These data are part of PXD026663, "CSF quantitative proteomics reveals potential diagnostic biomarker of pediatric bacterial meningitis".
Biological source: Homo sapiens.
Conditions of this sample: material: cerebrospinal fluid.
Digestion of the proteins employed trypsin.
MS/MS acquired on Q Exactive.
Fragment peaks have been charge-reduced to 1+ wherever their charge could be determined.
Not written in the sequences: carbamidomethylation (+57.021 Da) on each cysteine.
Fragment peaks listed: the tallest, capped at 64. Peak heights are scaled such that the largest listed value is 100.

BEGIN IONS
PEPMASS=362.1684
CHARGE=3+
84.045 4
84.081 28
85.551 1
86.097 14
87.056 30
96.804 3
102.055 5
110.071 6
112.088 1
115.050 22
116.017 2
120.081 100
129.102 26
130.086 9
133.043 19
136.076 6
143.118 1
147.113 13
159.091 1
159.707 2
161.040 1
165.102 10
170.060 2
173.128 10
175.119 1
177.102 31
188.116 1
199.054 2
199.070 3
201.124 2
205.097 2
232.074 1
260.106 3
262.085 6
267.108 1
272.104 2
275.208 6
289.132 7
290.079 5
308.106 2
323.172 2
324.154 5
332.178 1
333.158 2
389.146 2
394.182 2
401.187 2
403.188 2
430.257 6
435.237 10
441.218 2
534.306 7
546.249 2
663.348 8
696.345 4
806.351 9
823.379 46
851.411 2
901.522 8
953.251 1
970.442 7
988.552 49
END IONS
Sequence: GGFCEVCKK (0.99)
Modifications: only the fixed ones
Elemental formula: C45H73N13O14S2
Monoisotopic mass: 1083.4841 Da
Error: -0.7 ppm
Intensity explained: 73%
Bonds covered: 7 of 8
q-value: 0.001
Protein match: Prosaposin (PSAP, P07602)
Location: 406-414
Protein's organism: Homo sapiens
Termini: one end was not made by the enzyme
Peak labels:
  147.113 y1+ +K
  275.208 y2+ +K
  435.237 y3+ +C
  534.306 y4+ +V
  663.348 y5+ +E
  332.178 y5++
  823.379 y6+ +C
  970.442 y7+ +F
  324.154 y7+++
  115.050 b2+ +GG
  129.102 y1-H2O+
  130.086 y1-NH3+
  323.172 y5-H2O++
  806.351 y6-NH3+
  403.188 y6-H2O++
  87.056 a2+
  177.102 internal GF-CO
  205.097 internal GF
  260.106 internal VC
  262.085 internal CE-CO
  289.132 internal CK
  290.079 internal CE
  308.106 internal FC
  389.146 internal CEV
  84.045 immonium E-H2O
  84.081 immonium K-NH3
  102.055 immonium E
  120.081 immonium F
  133.043 immonium C(cam)